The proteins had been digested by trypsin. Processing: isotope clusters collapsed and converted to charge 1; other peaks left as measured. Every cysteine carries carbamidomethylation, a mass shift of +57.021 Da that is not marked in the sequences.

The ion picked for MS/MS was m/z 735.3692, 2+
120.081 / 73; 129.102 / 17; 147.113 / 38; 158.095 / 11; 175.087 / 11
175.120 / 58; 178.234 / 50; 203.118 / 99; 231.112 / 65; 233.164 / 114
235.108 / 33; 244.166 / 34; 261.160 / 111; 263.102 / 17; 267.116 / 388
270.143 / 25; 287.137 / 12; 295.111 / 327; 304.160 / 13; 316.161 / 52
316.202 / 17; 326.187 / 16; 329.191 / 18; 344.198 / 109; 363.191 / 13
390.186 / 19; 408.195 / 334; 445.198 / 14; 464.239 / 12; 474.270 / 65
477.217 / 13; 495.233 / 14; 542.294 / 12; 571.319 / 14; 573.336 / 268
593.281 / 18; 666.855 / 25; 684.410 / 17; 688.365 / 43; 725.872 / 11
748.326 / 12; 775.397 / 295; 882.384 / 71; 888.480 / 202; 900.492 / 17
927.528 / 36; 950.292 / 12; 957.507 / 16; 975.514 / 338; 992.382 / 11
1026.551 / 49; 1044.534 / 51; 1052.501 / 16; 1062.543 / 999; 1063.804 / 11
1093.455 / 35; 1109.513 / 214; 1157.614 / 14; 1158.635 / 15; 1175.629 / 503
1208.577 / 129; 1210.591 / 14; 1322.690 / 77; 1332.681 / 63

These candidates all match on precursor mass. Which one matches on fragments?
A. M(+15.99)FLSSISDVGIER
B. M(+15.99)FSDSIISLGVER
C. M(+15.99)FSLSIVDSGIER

Answer: A

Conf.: 0.99
Peak identities: {"F immonium": 120.08, "y1-NH3": 158.10, "y1": 175.12, "b2-CH4SO": 231.11, "int FL-CO": 233.16, "int FL": 261.16, "a2": 267.12, "y2-NH3": 287.14, "b2": 295.11, "y2": 304.16, "b3-CH4SO": 344.20, "b3-H2O": 390.19, "b3": 408.20, "y4": 474.27, "b4-H2O": 477.22, "b4": 495.23, "y5": 573.34, "y6": 688.37, "y7": 775.40, "y8": 888.48, "y9-H2O": 957.51, "y9": 975.51, "y10-H2O": 1044.53, "y10": 1062.54, "y11-H2O": 1157.61, "y11": 1175.63, "y12": 1322.69}